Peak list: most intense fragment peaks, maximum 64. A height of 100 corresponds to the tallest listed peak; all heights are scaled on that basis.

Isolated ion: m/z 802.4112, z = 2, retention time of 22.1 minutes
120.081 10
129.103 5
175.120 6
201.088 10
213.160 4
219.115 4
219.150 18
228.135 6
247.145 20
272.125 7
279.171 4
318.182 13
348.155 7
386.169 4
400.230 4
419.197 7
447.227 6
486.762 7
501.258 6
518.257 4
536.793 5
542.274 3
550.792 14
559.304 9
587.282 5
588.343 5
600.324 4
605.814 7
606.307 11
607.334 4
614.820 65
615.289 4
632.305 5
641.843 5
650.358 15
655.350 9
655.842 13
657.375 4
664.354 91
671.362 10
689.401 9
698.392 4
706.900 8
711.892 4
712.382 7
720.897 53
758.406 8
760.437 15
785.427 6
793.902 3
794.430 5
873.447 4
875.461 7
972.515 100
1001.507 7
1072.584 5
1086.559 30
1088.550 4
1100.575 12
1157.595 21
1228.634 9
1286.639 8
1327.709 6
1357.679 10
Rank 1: VFAEANPDATAQTLR, probability 99%
Modifications: none | Elemental formula: C69H110N20O24 | Monoisotopic mass: 1602.8002 Da | Precursor error: +4.8 ppm | Intensity explained: 41% | Bonds covered: 10 of 14 | Protein: DNA 3'-5' helicase (DVU_0453, Q72EW5) | Position in protein: 592-606
Interpreted peaks: 120.081 -> imm F, 175.120 -> y1, 219.150 -> a2, 247.145 -> b2, 272.125 -> internal-AEA, 318.182 -> b3, 348.155 -> internal-FAE, 386.169 -> internal-AEAN, 419.197 -> internal-FAEA, 447.227 -> b4, 486.762 -> y9++, 588.343 -> y5, 632.305 -> b6, 689.401 -> y6, 760.437 -> y7, 793.902 -> precursor-NH3++, 875.461 -> y8, 972.515 -> y9, 1086.559 -> y10, 1157.595 -> y11, 1286.639 -> y12, 1357.679 -> y13

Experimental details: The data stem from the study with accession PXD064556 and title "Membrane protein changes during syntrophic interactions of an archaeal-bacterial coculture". Organisms in this study: Nitratidesulfovibrio vulgaris str. Hildenborough and Methanococcus maripaludis S2. The sample: material: whole cells; medium: CCMA medium, anaerobic, 37 °C; time: stationary phase. Digestion enzyme: trypsin. Spectra from Orbitrap Exploris 480, fragmentation method HCD.